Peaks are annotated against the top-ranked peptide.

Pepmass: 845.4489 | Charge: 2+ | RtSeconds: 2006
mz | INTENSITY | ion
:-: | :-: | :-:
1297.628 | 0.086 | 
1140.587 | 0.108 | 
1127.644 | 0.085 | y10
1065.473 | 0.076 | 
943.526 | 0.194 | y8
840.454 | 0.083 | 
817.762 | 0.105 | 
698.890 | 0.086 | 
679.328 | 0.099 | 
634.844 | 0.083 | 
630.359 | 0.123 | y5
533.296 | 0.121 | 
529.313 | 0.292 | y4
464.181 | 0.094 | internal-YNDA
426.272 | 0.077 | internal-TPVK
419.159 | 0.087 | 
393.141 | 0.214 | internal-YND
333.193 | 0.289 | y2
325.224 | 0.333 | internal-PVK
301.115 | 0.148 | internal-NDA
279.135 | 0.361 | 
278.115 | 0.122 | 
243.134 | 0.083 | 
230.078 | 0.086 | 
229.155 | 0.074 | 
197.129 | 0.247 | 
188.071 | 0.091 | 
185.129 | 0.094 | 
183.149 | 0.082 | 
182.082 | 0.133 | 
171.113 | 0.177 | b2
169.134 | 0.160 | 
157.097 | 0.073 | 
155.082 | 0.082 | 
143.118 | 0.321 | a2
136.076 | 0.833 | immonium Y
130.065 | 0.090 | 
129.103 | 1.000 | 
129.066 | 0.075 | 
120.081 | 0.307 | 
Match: AVYNDAIAIETPVKW (prob. 90%)
PTMs: none; Calculated mass: 1688.8774 Da; Mass error: +3.5 ppm; Explained intensity: 44%; Cleavages seen: 6 of 14; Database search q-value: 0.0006; Organism: Nitrospira moscoviensis; Precursor neutral mass: 1688.883 Da; Order not shown by the fragments: A1-V2, Y3-D5, A6-I7, A8-E10, P12-V13, K14-W15

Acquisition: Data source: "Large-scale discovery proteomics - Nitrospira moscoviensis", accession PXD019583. The specimen is from Nitrospira moscoviensis. Recorded for this sample: strain: M-1; genome: NZ_CP011801.1; material: cells; medium: NOB mineral salts medium with nitrite; setting: membrane bioreactor, steady state; extract: membrane protein fraction (DDM solubilised). Digestion: chymotrypsin. The instrument in this experiment was Q Exactive.